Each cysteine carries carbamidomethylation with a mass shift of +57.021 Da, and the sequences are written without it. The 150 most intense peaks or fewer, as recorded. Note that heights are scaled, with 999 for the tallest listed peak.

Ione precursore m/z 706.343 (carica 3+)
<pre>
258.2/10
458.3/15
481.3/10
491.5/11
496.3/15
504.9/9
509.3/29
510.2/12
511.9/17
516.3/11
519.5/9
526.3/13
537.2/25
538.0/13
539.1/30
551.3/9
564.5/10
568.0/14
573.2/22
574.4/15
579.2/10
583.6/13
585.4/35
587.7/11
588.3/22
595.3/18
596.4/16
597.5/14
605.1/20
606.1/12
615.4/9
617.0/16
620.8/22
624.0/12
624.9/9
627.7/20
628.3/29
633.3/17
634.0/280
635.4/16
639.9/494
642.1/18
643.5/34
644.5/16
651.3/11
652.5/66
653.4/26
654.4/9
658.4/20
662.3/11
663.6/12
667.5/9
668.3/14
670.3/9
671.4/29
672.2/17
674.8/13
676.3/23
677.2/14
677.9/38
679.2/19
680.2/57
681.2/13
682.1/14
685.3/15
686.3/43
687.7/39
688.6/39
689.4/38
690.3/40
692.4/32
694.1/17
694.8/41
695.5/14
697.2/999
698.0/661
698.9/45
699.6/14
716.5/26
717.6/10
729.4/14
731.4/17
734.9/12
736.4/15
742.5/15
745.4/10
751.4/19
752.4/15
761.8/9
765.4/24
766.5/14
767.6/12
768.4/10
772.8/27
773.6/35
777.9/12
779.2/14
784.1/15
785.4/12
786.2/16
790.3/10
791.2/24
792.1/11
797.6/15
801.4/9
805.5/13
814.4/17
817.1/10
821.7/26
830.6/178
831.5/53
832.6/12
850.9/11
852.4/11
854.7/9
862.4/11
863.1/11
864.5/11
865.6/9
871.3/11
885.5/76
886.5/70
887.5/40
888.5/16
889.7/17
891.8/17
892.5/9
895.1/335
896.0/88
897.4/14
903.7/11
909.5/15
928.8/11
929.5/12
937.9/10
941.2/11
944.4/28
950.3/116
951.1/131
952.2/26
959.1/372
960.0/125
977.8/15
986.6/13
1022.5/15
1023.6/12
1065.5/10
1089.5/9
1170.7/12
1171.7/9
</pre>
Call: SLQEDLQEHQGSLDYINK, probability 99%
Modifications: none
Intensity explained: 27%
Backbone bonds with an ion: 8 of 17
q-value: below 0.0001
Measured neutral mass: 2116.007 Da
Stretches of unproven order: S1-L2, Q7-Q10, G11-S12, L13-D14, Y15-K18
Interpreted peaks: 537.2 (y4) | 765.4 (y6) | 716.5 (y12^2+) | 772.8 (y13^2+) | 830.6 (y14^2+) | 895.1 (y15^2+) | 959.1 (y16^2+) | 639.9 (y16^3+) | 573.2 (b5) | 686.3 (b6) | 605.1 (b10^2+) | 950.3 (y16-H2O^2+ or y16-NH3^2+) | 766.5 (y6 iso1)

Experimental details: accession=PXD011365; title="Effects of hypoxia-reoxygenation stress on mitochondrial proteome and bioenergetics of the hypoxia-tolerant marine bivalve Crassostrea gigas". The sample derives from Magallana gigas. The sample: material: gill mitochondria; extract: phosphoprotein-enriched mitochondrial proteins. Digestion of the proteins employed trypsin. Fragment masses are of low resolution, good to about 0.5 m/z.